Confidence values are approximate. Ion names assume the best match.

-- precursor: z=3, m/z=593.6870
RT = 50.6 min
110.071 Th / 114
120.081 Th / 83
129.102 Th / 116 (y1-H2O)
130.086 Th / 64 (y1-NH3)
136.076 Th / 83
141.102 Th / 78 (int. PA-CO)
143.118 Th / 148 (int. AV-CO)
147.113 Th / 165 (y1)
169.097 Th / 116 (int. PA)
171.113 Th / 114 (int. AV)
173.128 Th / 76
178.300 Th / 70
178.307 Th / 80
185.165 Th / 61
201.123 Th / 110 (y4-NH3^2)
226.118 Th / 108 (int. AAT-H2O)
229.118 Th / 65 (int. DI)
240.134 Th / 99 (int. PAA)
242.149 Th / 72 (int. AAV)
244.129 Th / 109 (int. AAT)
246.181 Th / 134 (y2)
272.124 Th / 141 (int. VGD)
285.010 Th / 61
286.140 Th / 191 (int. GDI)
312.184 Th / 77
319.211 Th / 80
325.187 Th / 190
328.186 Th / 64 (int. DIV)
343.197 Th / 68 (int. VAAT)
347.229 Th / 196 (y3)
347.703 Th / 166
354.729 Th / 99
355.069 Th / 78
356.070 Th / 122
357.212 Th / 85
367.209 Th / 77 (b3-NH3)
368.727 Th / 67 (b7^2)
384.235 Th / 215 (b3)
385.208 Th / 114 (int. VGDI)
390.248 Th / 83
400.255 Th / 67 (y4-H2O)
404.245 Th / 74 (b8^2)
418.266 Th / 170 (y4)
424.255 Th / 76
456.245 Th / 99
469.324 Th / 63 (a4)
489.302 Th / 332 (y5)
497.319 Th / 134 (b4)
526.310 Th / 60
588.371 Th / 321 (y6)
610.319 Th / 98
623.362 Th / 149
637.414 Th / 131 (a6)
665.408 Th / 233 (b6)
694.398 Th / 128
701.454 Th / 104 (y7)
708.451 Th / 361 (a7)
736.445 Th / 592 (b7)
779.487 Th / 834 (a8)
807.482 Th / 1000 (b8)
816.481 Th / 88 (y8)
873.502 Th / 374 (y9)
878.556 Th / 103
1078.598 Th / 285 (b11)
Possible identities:
#1 LNRLPAAAVGDIVAATVK [0.99]
Mods: none
Monoisotopic mass: 1778.0414 Da
Mass error: -1.3 ppm
Bonds covered: 14 of 17
Precursor neutral mass: 1778.039 Da
Stretches of unproven order: L1-R3, P5-A6

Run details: The sample is from Scylla paramamosain. Protease used: trypsin. Instrument and fragmentation method: Orbitrap Fusion Lumos, HCD.